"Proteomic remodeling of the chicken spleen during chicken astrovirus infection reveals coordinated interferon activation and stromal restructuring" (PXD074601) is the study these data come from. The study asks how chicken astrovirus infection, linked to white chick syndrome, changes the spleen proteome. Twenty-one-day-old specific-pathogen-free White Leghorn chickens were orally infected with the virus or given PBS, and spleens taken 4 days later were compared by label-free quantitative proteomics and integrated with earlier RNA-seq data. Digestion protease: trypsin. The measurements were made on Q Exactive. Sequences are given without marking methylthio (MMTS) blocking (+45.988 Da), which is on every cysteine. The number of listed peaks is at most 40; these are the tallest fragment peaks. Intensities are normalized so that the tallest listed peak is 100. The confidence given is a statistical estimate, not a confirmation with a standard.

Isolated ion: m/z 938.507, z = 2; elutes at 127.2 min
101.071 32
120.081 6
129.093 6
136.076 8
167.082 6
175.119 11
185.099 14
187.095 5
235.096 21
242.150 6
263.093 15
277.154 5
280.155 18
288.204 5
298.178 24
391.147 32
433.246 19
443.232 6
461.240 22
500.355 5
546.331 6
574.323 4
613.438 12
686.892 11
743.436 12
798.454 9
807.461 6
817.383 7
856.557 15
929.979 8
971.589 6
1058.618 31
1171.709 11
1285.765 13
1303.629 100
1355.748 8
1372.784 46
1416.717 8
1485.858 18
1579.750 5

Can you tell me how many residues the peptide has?
Length: 16 residues.

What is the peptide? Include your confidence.
CLQISNLSDKDILVLR
Confidence in the match: confident

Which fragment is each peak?
imm Q	101.071
y1	175.119
a2	235.096
LQ internal	242.150
b2	263.093
y2	288.204
b3	391.147
y4	500.355
y5	613.438
y12^2	686.892
y13^2	743.436
y14-H2O^2	798.454
y14^2	807.461
y7	856.557
parent-NH3^2	929.979
y8	971.589
y9	1058.618
y10	1171.709
y11	1285.765
y12-NH3	1355.748
y12	1372.784
y13	1485.858

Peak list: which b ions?
b2 and b3.